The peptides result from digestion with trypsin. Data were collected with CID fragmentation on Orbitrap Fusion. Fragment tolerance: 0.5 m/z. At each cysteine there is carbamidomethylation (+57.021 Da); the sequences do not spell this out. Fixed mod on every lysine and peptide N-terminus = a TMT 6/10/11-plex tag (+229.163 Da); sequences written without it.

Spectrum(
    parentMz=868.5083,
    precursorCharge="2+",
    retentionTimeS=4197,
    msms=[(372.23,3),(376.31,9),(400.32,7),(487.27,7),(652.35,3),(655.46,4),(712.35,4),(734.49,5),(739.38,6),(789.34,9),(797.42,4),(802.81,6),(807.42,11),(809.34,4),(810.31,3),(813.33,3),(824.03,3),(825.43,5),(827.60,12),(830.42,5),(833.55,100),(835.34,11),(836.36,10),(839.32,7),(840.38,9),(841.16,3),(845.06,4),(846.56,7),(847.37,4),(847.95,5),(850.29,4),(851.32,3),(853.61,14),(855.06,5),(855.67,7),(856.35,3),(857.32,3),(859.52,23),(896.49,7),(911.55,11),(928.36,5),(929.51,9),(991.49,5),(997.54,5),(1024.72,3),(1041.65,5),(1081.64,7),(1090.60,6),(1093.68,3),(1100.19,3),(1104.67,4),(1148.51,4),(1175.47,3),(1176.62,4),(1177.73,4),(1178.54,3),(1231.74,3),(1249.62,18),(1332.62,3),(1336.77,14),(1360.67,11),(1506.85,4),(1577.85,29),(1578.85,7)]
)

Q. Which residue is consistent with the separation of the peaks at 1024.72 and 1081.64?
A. The gap equals 56.92 and corresponds to glycine (G), which has a residue mass of 57.02.

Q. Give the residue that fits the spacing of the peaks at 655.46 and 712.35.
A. A residue mass of 57.02, that of glycine (G), matches the observed gap of 56.89.

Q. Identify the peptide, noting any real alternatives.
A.
1. GISPAGLATSFEK 99%

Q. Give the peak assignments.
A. 376.31 = y1, 652.35 = y3, 739.38 = y4, 840.38 = y5, 911.55 = y6, 1024.72 = y7, 1081.64 = y8, 1249.62 = y10, 1336.77 = y11, 400.32 = b2, 655.46 = b5, 712.35 = b6, 825.43 = b7, 896.49 = b8, 997.54 = b9, 1360.67 = b12, 807.42 = b7-H2O, 372.23 = a2, 859.52 = precursor-H2O^2+

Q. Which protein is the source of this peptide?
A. Metalloprotease LoiP (loiP, P25894), residues 204 to 216.

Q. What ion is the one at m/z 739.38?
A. The ion at m/z 739.38 is y4, corresponding to the last 4 residues (SFEK), charge 1+.

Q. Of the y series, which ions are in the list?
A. y1, y3, y4, y5, y6, y7, y8, y10 and y11.